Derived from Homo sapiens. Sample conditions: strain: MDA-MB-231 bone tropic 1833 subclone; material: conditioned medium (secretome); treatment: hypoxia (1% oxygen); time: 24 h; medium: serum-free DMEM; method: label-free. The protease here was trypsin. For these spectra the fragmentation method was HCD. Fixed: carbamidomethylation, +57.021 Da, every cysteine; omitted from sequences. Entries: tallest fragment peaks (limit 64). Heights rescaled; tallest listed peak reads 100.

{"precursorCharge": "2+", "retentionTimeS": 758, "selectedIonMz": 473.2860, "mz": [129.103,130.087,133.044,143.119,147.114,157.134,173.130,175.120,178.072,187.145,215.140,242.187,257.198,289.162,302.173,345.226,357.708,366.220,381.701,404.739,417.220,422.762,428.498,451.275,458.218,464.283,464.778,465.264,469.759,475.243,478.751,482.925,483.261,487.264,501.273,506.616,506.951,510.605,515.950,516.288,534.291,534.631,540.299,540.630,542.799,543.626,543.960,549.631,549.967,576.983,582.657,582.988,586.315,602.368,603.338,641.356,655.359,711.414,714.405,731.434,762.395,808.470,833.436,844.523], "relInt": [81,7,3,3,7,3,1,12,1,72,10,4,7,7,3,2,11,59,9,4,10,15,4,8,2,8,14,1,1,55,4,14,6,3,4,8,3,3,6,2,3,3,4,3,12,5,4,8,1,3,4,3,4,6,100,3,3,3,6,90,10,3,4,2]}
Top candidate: TLKKWNR (99%)
Mods: none | Monoisotopic mass: 944.5556 Da | Error: +2.0 ppm | Share of listed intensity explained: 63% | Cleavages seen: 6 of 6 | Protein match: Thyroxine-binding globulin (SERPINA7, P05543) | Protein positions: 288-294 | Organism: Homo sapiens
What each peak is:
175.120 y1
187.145 a2
215.140 b2
242.187 int. LK
257.198 int. KK
289.162 y2
302.173 y4^2+
357.708 y5-NH3^2+
366.220 y5^2+
422.762 y6^2+
458.218 y3-NH3
464.283 parent-H2O^2+
464.778 parent-NH3^2+
475.243 y3
586.315 y4-NH3
603.338 y4
714.405 y5-NH3
731.434 y5
844.523 y6